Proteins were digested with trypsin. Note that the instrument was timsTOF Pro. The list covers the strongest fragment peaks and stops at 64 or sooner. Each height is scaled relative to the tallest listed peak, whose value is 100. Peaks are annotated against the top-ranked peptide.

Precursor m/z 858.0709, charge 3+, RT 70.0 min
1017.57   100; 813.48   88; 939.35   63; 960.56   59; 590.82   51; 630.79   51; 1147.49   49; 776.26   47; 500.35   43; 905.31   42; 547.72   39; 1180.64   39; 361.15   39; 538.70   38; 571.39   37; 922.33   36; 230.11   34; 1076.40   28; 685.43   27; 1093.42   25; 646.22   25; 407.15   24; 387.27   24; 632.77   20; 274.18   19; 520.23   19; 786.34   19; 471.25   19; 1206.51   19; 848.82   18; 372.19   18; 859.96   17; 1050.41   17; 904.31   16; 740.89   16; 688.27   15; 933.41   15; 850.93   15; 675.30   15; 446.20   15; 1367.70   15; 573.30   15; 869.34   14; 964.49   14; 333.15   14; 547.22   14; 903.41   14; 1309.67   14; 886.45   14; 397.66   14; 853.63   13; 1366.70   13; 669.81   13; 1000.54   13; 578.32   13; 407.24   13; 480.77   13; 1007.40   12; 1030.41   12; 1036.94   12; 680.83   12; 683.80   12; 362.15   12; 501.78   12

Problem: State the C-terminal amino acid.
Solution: R = arginine.

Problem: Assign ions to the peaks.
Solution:
mz,ion
274.18,y2
387.27,y3
500.35,y4
571.39,y5
685.43,y6
813.48,y7
960.56,y8
480.77,y8++
1017.57,y9
1180.64,y10
590.82,y10++
1309.67,y11
1366.70,y12
646.22,b5
922.33,b7
1093.42,b8
547.22,b8++
1206.51,b9
1036.94,b17++
1000.54,y9-NH3
776.26,b6-NH3
904.31,b7-H2O
905.31,b7-NH3
1076.40,b8-NH3
538.70,b8-NH3++
688.27,b11-NH3++
407.15,GEYG internal
471.25,EK(+43.01)LG internal
1367.70,y12 isotope

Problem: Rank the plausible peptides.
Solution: QNC(+57.02)DQFEK(+43.01)LGEYGFQNALIVR
Match confidence: 90%

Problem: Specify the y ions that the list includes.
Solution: y2, y3, y4, y5, y6, y7, y8, y9, y10, y11 and y12.